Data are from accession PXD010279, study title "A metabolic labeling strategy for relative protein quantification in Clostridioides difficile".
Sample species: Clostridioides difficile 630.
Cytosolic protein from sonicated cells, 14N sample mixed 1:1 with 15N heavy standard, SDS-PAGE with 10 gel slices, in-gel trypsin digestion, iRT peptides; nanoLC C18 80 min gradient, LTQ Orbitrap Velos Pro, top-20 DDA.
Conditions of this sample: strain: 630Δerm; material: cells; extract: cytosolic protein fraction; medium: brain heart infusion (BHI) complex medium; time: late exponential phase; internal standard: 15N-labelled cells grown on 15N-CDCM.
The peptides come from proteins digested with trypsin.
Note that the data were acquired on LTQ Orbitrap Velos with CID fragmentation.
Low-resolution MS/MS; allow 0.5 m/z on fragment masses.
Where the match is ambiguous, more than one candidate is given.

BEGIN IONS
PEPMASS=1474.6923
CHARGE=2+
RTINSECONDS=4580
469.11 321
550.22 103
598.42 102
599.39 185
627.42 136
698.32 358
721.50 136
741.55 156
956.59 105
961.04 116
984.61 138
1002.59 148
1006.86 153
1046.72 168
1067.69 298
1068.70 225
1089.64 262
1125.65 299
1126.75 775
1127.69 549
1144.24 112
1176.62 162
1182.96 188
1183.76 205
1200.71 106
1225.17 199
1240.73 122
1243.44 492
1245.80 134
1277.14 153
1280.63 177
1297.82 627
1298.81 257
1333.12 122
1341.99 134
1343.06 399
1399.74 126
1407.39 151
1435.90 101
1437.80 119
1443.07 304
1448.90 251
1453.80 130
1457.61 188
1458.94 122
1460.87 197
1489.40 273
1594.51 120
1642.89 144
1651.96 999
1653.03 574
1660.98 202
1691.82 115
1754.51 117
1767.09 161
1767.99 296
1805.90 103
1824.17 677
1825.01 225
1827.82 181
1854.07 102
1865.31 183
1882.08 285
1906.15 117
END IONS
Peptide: (-17.03)-QATNAEVLKEDDYFTDGEVVNYFVAK
Conf.: 99%
Modified residues: cyclisation to pyroglutamate on the N-terminus | Formula: C133H194N30O46 | Theoretical neutral mass: 2947.3763 Da | Error: -2.1 ppm | Bond coverage: 13 of 25 | Residues whose order the peaks leave open: Q1-A5, L8-E10, G17-V20, F23-K26
Labelled peaks:
* 627.42 = y5+
* 741.55 = y6+
* 1125.65 = y10+
* 1240.73 = y11+
* 1341.99 = y12+
* 1651.96 = y14+
* 1767.09 = y15+
* 1882.08 = y16+
* 1126.75 = y19++
* 469.11 = b5+
* 598.42 = b6+
* 1067.69 = b10+
* 1297.82 = b12+
* 1460.87 = b13+
* 1824.17 = b16+
* 1243.44 = b22++
* 1280.63 = b12-NH3+
* 1691.82 = b15-NH3+
* 1805.90 = b16-H2O+
* 1298.81 = b12+ 13C
* 1653.03 = y14+ 13C
* 1825.01 = b16+ 13C